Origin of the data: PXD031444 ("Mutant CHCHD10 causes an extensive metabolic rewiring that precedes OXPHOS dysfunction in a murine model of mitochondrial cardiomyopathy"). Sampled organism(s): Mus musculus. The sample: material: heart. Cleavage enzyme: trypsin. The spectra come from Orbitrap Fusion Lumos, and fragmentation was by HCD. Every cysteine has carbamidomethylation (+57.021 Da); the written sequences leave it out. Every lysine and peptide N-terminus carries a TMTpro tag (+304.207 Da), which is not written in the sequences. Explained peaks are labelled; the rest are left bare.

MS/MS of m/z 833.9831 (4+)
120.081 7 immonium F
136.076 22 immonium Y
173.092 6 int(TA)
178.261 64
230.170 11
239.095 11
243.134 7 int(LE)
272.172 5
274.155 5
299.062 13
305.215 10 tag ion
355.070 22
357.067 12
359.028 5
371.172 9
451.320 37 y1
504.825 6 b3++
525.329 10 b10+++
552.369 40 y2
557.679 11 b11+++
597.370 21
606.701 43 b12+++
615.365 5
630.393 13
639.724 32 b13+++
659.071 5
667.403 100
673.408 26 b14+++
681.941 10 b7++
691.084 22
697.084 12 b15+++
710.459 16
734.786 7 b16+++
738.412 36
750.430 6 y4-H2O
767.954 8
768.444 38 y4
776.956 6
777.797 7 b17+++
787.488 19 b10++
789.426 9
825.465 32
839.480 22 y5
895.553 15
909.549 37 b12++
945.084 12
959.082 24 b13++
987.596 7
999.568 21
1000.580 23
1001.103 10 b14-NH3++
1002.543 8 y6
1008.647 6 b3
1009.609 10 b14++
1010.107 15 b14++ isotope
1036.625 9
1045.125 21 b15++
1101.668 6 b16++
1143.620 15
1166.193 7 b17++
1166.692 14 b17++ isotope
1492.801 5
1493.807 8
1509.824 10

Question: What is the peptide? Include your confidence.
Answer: RKDGLALGPGPFVTALEYATDTK
Certainty: 99%